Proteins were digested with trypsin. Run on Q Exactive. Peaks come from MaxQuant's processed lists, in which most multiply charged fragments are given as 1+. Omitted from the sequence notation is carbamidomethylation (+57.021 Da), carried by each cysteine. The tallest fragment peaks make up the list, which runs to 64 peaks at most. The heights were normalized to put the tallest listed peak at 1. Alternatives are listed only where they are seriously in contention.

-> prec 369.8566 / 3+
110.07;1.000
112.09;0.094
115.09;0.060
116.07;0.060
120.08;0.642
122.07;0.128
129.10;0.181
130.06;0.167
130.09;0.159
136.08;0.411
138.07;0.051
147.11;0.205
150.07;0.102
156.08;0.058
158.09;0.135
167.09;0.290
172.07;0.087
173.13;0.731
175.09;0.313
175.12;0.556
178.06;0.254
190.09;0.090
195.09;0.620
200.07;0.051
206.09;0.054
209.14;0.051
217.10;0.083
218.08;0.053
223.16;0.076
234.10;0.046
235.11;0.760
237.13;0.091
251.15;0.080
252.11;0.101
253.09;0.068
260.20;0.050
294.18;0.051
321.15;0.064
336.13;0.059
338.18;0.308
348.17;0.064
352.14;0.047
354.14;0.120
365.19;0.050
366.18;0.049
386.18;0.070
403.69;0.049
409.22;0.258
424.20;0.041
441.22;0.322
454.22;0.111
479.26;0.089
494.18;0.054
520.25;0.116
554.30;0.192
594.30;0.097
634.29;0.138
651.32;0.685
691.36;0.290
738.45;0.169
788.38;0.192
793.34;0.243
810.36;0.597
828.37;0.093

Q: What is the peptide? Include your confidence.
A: SLTDHIHER - 99%

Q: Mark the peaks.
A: y1 = 175.12; y3 = 441.22; y4 = 554.30; y5 = 691.36; y6(2+) = 403.69; y7(2+) = 454.22; y1-NH3 = 158.09; y3-NH3 = 424.20; y6-H2O = 788.38; a2 = 173.13; int(TDH-H2O) = 336.13; int(TDH) = 354.14; int(DHI) = 366.18; immonium H = 110.07; immonium R-NH3 = 112.09

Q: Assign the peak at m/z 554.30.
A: Identity of m/z 554.30: y4 - the last 4 residues (IHER), charge 1+.

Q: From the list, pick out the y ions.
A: y1, y3, y4, y5, y6 and y7.

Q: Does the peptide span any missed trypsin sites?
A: None.